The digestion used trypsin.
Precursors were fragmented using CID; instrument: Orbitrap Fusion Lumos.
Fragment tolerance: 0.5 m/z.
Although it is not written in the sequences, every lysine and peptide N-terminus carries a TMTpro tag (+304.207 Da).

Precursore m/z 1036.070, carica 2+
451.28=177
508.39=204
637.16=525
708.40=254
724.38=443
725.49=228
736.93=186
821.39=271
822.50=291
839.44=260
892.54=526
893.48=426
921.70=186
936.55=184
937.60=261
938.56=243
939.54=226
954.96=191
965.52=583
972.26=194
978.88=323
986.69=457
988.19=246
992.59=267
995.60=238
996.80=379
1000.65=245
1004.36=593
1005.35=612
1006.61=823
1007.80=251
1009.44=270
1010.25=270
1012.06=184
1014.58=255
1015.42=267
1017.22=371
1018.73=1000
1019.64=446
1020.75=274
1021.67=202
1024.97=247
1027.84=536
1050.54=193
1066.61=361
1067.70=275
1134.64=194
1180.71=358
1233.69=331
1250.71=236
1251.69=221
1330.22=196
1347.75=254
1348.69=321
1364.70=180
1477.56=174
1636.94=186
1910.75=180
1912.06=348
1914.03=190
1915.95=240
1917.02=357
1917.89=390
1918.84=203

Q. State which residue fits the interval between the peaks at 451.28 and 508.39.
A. Gap of 57.11 observed, consistent with residue mass 57.02 for glycine (G).

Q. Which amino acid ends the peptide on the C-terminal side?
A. K, lysine.

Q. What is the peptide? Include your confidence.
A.
1. MSNALAIQVDSEGK [0.99]

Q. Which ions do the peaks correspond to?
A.
| m/z | ion |
|---|---|
| 451.28 | y1 |
| 508.39 | y2 |
| 724.38 | y4 |
| 839.44 | y5 |
| 1066.61 | y7 |
| 1250.71 | y9 |
| 708.40 | b4 |
| 821.39 | b5 |
| 892.54 | b6 |
| 1005.35 | b7 |
| 1347.75 | b10 |
| 637.16 | b3 or y3 |
| 1027.84 | precursor-17(2+) |
| 725.49 | y4 M+1 |
| 1067.70 | y7 M+1 |
| 1251.69 | y9 M+1 |

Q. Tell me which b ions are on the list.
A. b4, b5, b6, b7 and b10.

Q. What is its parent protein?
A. SNW domain-containing protein 1 (SNW1, Q13573), residues 82 to 95.

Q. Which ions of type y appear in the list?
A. y1, y2, y4, y5, y7 and y9.